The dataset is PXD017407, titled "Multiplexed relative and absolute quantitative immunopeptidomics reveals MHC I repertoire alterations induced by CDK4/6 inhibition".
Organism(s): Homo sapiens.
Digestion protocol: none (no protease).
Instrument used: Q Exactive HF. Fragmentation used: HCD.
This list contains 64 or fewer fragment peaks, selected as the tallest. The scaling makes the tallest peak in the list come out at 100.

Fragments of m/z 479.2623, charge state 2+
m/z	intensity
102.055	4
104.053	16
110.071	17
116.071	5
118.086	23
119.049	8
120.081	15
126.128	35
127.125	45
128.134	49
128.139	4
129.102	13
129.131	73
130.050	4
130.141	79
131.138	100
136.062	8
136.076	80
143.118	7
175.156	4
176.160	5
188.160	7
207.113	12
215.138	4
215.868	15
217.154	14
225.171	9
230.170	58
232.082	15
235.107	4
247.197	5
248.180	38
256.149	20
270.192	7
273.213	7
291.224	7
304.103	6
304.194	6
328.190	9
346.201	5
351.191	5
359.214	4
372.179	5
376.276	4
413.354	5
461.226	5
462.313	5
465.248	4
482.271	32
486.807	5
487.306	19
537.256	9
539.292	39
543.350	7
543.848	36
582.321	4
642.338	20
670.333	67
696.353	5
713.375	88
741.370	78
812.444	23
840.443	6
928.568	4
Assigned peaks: 118.086: y1; 217.154: y2; 270.192: b2; 482.271: b4; 539.292: b5; 670.333: b6; 741.370: b7; 840.443: b8; 465.248: b4-NH3; 642.338: a6; 713.375: a7; 812.444: a8; 104.053: immonium M
What it could be:
  RLPDGMAVV [very high, 99%]
Elemental formula: C41H72N12O12S
Calculated mass: 956.5113 Da
Mass error: -1.3 ppm
Matched intensity: 32%
Cleavages seen: 6 of 8
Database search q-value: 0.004
From protein: Neuron navigator 2 (NAV2, Q8IVL1)
Taxon: Homo sapiens
Observed mass: 956.510 Da